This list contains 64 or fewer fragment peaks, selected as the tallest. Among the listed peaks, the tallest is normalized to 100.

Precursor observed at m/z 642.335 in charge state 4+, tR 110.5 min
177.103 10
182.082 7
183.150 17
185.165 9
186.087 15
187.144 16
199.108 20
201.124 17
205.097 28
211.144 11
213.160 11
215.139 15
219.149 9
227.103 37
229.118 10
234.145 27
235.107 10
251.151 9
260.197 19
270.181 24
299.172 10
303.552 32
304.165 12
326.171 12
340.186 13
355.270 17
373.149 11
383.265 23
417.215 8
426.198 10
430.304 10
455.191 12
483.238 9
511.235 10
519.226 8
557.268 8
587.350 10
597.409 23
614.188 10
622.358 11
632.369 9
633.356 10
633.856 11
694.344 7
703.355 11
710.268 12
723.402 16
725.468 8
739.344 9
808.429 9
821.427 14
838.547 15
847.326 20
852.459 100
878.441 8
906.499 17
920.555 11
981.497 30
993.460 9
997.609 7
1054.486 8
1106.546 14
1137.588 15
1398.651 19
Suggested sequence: LPEIANVFGVKPLDLIHDMDDSK
Probability: 0.90
Also possible: none found
Chemical formula: C115H184N28O36S
Share of listed intensity explained: 12%
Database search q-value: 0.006
Labelled peaks: 234.15 -> y2, 710.27 -> y6, 847.33 -> y7, 1398.65 -> y12, 211.14 -> b2, 340.19 -> b3, 183.15 -> a2

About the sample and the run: organism=Staphylococcus aureus. Sample details: strain: SA191REV (sequence type 239); material: cells; medium: LB. Digest: trypsin. Recorded on Q Exactive HF.